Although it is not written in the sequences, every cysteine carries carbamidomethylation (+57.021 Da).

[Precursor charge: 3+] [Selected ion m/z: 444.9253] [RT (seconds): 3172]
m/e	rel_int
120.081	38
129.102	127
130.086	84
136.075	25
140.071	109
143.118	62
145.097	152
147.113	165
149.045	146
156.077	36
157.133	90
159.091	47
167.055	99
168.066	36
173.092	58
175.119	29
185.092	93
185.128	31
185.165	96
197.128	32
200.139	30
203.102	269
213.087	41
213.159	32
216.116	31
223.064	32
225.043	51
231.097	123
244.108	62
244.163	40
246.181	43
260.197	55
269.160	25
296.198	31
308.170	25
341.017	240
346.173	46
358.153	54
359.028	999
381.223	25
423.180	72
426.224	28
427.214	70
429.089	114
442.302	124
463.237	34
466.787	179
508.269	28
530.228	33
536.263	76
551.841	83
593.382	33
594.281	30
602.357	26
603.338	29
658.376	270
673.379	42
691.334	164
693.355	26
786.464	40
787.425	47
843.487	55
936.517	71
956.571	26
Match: ETGLANRFALLK
Assignment confidence: almost certain
Elemental formula: C60H101N17O17
Monoisotopic mass: 1331.7561 Da
Mass error: -1.5 ppm
Explained intensity: 22%
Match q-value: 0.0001
Source protein: Cystatin fetuin-B-type domain-containing protein (A0A8P4G3X5)
Species: Dicentrarchus labrax
Precursor neutral mass: 1331.754 Da
Order not fixed by the main ion series: G3-L4, A5-R7, F8-L10
Fragment annotation: 120.081 immonium F | 129.102 y1-H2O | 130.086 y1-NH3 | 147.113 y1 | 203.102 a2 | 213.087 b2-H2O | 231.097 b2 | 260.197 y2 | 296.198 y5++ | 466.787 y8++ | 551.841 y10++ | 602.357 y11++

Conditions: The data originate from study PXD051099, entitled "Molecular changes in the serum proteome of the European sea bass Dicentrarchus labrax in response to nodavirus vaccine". The sample comes from Dicentrarchus labrax. Experimental condition: material: blood serum. The protease used was trypsin. Spectra from Orbitrap Exploris 480.